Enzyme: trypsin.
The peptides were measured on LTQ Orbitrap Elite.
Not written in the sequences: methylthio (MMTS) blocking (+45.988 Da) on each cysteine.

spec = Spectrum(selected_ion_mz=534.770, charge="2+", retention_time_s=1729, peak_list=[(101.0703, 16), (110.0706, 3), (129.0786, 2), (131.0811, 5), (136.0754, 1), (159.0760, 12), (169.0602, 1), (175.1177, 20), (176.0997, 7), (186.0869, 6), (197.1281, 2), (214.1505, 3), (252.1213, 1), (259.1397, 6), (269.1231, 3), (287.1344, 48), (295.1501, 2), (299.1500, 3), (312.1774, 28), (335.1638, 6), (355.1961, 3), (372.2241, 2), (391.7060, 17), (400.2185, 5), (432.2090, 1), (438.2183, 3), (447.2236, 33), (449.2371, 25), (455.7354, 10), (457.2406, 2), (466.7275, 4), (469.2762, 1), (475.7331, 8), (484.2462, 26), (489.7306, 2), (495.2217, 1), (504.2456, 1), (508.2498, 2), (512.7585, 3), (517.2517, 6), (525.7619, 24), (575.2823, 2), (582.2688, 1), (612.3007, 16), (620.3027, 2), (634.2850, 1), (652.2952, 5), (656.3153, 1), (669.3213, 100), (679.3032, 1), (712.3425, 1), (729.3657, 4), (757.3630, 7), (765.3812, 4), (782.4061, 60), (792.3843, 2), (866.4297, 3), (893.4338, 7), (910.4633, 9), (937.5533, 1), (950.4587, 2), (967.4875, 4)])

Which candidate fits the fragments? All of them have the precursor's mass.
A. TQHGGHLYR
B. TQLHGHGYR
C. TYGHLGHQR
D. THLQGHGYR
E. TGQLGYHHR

Answer: E

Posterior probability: 0.99
Explained peaks: Q immonium = 101.07, H immonium = 110.07, a2 = 131.08, Y immonium = 136.08, b2 = 159.08, y1 = 175.12, int. GQ = 186.09, a3 = 259.14, b3-H2O = 269.12, b3 = 287.13, y2-NH3 = 295.15, y2 = 312.18, y5++ = 335.16, a4 = 372.22, y6++ = 391.71, b4 = 400.22, y3-NH3 = 432.21, y7-NH3++ = 447.22, y3 = 449.24, y7++ = 455.74, b5 = 457.24, y8-NH3++ = 475.73, y8++ = 484.25, prec-H2O++ = 525.76, y4 = 612.30, b6 = 620.30, y5-NH3 = 652.30, y5 = 669.32, a7 = 729.37, b7 = 757.36, y6-NH3 = 765.38, y6 = 782.41, y7-NH3 = 893.43, y7 = 910.46, y8-NH3 = 950.46, y8 = 967.49